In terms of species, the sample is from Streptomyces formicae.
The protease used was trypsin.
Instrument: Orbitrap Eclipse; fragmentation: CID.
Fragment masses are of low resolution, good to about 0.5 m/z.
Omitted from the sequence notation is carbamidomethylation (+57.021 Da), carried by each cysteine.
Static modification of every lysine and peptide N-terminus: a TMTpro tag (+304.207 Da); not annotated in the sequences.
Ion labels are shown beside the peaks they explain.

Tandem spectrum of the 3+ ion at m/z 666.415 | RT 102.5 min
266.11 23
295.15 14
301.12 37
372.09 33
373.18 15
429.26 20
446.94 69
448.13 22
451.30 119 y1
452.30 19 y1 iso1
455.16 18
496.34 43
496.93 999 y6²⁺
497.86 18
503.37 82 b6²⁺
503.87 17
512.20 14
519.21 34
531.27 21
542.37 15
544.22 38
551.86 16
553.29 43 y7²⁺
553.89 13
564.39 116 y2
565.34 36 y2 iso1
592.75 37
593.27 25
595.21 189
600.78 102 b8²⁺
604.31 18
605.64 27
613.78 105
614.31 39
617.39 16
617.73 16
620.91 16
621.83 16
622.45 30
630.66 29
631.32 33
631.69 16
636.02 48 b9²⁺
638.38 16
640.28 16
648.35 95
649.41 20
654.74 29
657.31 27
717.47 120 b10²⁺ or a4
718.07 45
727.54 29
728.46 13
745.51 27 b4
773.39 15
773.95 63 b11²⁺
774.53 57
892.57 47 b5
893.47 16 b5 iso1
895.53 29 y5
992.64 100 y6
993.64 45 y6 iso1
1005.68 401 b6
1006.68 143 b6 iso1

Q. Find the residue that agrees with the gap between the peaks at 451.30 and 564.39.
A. The gap comes to 113.09. The residue that fits is leucine or isoleucine (L/I), residue mass 113.08.

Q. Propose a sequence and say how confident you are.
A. IVEVFLPPAYIK
Probability: 0.99
Lower-ranked matches: -

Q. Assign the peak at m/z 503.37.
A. It is b6²⁺ at m/z 503.37: the first 6 residues (IVEVFL), charge 2+.

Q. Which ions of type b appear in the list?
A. b4, b5, b6, b8, b9 and b11.

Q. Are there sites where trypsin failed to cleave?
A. No missed sites.

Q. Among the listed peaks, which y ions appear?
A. y1, y2, y5, y6 and y7.